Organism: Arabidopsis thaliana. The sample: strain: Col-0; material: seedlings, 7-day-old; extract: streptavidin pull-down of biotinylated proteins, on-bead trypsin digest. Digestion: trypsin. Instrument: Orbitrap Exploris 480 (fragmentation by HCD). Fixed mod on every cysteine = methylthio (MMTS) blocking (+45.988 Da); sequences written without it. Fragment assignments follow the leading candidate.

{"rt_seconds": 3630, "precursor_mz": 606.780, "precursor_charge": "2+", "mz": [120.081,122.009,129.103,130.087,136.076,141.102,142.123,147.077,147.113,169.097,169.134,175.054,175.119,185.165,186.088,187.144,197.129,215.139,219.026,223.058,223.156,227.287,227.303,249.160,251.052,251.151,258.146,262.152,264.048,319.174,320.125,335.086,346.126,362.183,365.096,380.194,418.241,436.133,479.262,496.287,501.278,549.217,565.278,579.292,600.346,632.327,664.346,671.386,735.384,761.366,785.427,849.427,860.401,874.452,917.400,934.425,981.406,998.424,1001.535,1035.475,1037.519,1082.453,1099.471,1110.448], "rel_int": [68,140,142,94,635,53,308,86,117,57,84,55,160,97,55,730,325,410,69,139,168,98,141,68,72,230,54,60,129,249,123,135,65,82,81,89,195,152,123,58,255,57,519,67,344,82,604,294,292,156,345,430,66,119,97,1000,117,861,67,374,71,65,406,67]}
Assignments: 175.119: y1 | 262.152: y2 | 319.174: y3 | 418.241: y4 | 565.278: y5 | 664.346: y6 | 735.384: y7 | 849.427: y8 | 998.424: y9 | 1099.471: y10 | 215.139: b2 | 549.217: b5 | 501.278: y5-CH4SO | 600.346: y6-CH4SO | 671.386: y7-CH4SO | 785.427: y8-CH4SO | 934.425: y9-CH4SO | 981.406: y9-NH3 | 1035.475: y10-CH4SO | 1082.453: y10-NH3 | 197.129: b2-H2O | 346.126: b3-H2O | 187.144: a2 | 186.088: int(NA) | 223.058: int(TC-CO) | 251.052: int(TC) | 264.048: int(CN) | 335.086: int(CNA) | 365.096: int(TCN) | 436.133: int(TCNA)
Best hit: ITCNAVM(+15.99)VGSR
Probability correct: 99%
Monoisotopic mass: 1211.5461 Da | Explained intensity: 69% | Backbone bonds with an ion: 10 of 10 | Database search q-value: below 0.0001 | Protein: Mannosylglycoprotein endo-beta-mannosidase (EBM, Q75W54) | Protein positions: 803-813 | Protein's organism: Arabidopsis thaliana | Measured neutral mass: 1211.545 Da